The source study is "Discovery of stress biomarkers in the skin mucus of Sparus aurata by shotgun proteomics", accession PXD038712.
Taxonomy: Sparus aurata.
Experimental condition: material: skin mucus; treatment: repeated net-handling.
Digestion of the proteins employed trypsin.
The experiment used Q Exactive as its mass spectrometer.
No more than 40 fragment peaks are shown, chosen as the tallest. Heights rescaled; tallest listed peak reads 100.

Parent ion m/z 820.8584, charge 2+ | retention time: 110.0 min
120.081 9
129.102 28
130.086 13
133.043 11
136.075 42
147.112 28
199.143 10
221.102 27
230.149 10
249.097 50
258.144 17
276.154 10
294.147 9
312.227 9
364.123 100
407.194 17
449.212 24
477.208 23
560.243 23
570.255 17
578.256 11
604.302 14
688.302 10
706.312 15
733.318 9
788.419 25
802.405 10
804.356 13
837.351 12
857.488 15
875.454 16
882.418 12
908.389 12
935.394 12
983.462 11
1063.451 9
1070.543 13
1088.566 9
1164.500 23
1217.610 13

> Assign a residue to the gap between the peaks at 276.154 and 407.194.
The interval measures 131.040 and matches methionine (M), residue mass 131.040.

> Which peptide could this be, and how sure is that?
[Gln->pyro-Glu]-QHDLTQMAYYMEK
How sure: 0.99

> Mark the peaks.
129.102 = y1-18, 130.086 = y1-17, 136.075 = immonium Y, 147.112 = y1, 221.102 = a2, 249.097 = b2, 258.144 = y2-18, 276.154 = y2, 364.123 = b3, 407.194 = y3, 449.212 = a4, 477.208 = b4, 560.243 = b5-18, 570.255 = y4, 578.256 = b5, 688.302 = b6-18, 706.312 = b6, 733.318 = y5, 804.356 = y6, 837.351 = b7, 908.389 = b8, 935.394 = y7, 1063.451 = y8, 1164.500 = y9